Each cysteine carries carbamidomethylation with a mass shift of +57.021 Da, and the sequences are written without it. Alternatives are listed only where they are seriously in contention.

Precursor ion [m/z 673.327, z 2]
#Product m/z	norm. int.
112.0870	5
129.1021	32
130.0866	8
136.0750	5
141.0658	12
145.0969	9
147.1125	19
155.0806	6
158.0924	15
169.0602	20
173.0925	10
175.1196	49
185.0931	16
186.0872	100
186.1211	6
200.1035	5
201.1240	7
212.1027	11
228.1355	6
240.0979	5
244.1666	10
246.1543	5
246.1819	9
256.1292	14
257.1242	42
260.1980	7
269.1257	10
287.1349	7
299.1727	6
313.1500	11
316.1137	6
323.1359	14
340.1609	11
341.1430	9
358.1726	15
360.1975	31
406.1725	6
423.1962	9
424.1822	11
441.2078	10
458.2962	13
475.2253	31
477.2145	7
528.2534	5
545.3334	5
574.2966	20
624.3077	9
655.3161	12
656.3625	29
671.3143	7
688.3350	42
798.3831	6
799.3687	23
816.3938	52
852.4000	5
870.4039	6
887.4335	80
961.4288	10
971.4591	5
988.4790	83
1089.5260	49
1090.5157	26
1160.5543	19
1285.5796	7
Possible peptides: {"ANATTAQNVDNAR": 0.99}
PTMs: none; Elemental formula: C52H88N20O22; Theoretical neutral mass: 1344.6382 Da; Share of listed intensity explained: 69%; Neutral mass: 1344.639 Da
Matched peaks:
- 112.0870: immonium R-NH3
- 145.0969: AT-CO internal
- 155.0806: AT-H2O internal
- 158.0924: a2
- 169.0602: b2-NH3
- 173.0925: AT internal
- 175.1196: y1
- 186.0872: b2
- 200.1035: AQ internal
- 240.0979: b3-NH3
- 246.1543: y2
- 257.1242: b3
- 269.1257: NAT-H2O internal
- 287.1349: NAT internal
- 340.1609: b4-H2O
- 341.1430: b4-NH3
- 358.1726: b4
- 360.1975: y3
- 441.2078: b5-H2O
- 475.2253: y4
- 574.2966: y5
- 671.3143: y6-NH3
- 688.3350: y6
- 798.3831: y7-H2O
- 799.3687: y7-NH3
- 816.3938: y7
- 870.4039: y8-NH3
- 887.4335: y8
- 971.4591: y9-NH3
- 988.4790: y9
- 1089.5260: y10
- 1160.5543: y11

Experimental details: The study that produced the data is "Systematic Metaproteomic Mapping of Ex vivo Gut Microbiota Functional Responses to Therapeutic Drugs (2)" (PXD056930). Conditions of this sample: organism: human gut metagenome; material: feces (ex vivo cultured gut microbiota). The protease here was trypsin. Tandem mass spectra were obtained on Orbitrap Exploris 480 by means of HCD fragmentation.